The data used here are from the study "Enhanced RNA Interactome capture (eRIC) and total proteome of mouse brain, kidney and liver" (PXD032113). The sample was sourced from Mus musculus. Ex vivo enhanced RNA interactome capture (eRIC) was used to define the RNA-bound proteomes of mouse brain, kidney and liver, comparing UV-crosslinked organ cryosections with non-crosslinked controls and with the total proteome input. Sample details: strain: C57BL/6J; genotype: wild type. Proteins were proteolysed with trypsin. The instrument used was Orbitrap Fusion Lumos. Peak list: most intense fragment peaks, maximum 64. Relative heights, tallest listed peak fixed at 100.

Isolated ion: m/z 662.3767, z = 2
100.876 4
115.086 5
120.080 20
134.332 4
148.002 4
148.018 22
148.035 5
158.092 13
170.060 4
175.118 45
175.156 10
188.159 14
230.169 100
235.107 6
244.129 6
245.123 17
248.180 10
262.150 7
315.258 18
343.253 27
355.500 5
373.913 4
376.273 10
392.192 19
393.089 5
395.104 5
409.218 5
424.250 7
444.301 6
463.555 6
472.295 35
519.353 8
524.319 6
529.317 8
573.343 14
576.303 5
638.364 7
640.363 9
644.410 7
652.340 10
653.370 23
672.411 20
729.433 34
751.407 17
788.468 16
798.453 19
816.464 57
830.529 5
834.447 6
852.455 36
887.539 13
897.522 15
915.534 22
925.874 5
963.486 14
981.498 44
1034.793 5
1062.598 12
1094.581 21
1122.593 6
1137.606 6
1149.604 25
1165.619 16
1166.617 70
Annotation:
ion	m/z
y1	175.118
y2	262.150
y3	409.218
y6	652.340
y7	751.407
y8	852.455
y9	981.498
b1	343.253
b2	472.295
b3	573.343
b4	672.411
b5	729.433
b6	816.464
b7	915.534
b8	1062.598
y1-NH3	158.092
y2-NH3	245.123
y3-NH3	392.192
y8-H2O	834.447
y9-H2O	963.486
b6-H2O	798.453
b7-H2O	897.522
a1	315.258
a2	444.301
a6	788.468
a7	887.539
precursor-H2O^2	653.370
internal FS	235.107
internal VGS	244.129
imm F	120.080
cleaved tag	230.169
Putative peptide: [+229.1629]-LETVGSVFSR (99%)
Modified residues: a TMT 6/10/11-plex tag on the N-terminus; Elemental formula: C56[13C]4H99N14[15N]O18; Calculated monoisotopic mass: 1322.7397 Da; Precursor mass error: -0.6 ppm; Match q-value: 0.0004; Protein match: Small ribosomal subunit protein mS23 (Mrps23, Q8VE22); Organism: Mus musculus